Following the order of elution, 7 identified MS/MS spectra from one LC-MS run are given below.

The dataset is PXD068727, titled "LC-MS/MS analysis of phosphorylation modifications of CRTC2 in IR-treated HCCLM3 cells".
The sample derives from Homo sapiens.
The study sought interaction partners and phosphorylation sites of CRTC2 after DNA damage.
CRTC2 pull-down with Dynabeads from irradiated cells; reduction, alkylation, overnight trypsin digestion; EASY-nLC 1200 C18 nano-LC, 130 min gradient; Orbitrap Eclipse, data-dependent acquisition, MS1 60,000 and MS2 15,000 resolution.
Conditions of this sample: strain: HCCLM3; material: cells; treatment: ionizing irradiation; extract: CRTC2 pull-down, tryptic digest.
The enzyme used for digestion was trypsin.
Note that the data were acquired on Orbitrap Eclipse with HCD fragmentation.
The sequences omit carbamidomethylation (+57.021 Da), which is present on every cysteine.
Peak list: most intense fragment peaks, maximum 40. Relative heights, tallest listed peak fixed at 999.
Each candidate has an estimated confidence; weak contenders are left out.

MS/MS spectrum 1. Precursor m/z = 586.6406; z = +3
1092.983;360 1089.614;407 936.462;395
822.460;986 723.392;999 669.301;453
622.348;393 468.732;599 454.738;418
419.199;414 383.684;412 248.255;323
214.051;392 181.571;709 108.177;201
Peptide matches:
  KSDNHSPAVVTTTVSSK (high, 90%)
What each peak is: 622.35 y6; 723.39 y7; 822.46 y8; 1089.61 y11; 669.30 b6; 383.68 b7^2; 419.20 b8^2; 936.46 b9; 468.73 b9^2

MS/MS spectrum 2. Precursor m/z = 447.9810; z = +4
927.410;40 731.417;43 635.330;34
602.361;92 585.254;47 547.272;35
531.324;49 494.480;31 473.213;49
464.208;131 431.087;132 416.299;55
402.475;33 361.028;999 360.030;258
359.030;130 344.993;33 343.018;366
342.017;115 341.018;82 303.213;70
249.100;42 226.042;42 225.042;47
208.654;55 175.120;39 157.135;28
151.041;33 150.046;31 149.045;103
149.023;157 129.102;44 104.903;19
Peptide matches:
  EHQAHVENLEADIKR (very high, 99%)
What each peak is: 175.12 y1; 303.21 y2; 416.30 y3; 208.65 y3^2; 531.32 y4; 602.36 y5; 731.42 y6; 473.21 b8^2; 249.10 b2-H2O; 585.25 b5-H2O; 927.41 b8-H2O; 464.21 b8-H2O^2

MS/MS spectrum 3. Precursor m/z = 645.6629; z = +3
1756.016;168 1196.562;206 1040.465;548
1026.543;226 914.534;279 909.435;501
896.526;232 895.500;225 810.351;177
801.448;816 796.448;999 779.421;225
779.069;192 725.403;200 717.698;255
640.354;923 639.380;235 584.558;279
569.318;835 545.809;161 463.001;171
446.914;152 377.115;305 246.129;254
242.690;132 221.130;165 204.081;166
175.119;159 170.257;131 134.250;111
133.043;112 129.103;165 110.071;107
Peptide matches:
  CASSPHGLVMVGVAGTVHR (high, 90%)
What each peak is: 175.12 y1; 569.32 y5; 640.35 y6; 796.45 y8; 895.50 y9; 1026.54 y10; 810.35 b8; 909.44 b9; 1040.47 b10; 1196.56 b12; 779.42 y8-NH3; 133.04 a1; 204.08 a2; 110.07 H immonium

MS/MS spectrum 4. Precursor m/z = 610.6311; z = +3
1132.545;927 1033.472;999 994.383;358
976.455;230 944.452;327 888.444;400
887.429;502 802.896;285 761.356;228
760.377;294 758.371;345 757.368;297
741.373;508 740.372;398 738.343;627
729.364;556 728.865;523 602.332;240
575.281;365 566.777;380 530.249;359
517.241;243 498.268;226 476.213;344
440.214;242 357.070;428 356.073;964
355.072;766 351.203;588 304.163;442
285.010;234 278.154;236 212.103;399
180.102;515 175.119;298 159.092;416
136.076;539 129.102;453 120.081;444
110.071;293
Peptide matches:
  QRPADTAFWVQHDMK (high, 90%)
What each peak is: 278.15 y2; 757.37 y6; 740.37 b7; 887.43 b8; 129.10 y1-H2O; 110.07 H immonium; 120.08 F immonium; 159.09 W immonium

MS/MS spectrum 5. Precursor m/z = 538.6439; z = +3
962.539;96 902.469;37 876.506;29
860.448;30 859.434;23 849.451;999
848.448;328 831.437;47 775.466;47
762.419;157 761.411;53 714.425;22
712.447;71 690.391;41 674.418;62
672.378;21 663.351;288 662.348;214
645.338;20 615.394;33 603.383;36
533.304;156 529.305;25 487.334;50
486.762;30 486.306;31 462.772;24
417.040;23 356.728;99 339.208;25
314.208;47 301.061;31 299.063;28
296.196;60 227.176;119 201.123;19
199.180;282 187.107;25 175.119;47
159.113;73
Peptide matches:
  APAHLSLPDPQALKR (high, 90%)
What each peak is: 175.12 y1; 487.33 y4; 615.39 y5; 712.45 y6; 356.73 y6^2; 462.77 y8^2; 690.39 b7; 902.47 b9; 672.38 b7-H2O
Likely also present: LLSVEGSTLR, charge 2, m/z 537.81; its peaks: 227.18 b2; 314.21 b3; 533.30 y5; 662.35 y6; 761.41 y7; 848.45 y8

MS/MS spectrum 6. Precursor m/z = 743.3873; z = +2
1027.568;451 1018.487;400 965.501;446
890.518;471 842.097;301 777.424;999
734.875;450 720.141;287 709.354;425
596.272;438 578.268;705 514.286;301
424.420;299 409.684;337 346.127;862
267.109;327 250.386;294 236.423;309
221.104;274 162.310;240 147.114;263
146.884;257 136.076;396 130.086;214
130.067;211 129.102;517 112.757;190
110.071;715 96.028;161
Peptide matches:
  TEDIHLFQQQVK (high, 90%)
What each peak is: 147.11 y1; 777.42 y6; 890.52 y7; 1027.57 y8; 514.29 y8^2; 346.13 b3; 596.27 b5; 709.35 b6; 129.10 y1-H2O; 130.09 y1-NH3; 578.27 b5-H2O; 734.88 precursor-NH3^2; 110.07 H immonium

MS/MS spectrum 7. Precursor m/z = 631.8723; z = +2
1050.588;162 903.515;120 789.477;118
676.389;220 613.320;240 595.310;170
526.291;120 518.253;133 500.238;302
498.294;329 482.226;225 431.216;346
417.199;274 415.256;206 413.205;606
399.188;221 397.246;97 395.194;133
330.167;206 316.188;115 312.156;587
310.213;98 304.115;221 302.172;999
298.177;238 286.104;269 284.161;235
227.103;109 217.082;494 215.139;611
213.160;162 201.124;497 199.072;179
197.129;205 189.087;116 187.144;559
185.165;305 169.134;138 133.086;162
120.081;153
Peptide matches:
  VLFNITLDSIK (high, 90%)
What each peak is: 676.39 y6; 789.48 y7; 903.52 y8; 1050.59 y9; 213.16 b2; 185.17 a2; 120.08 F immonium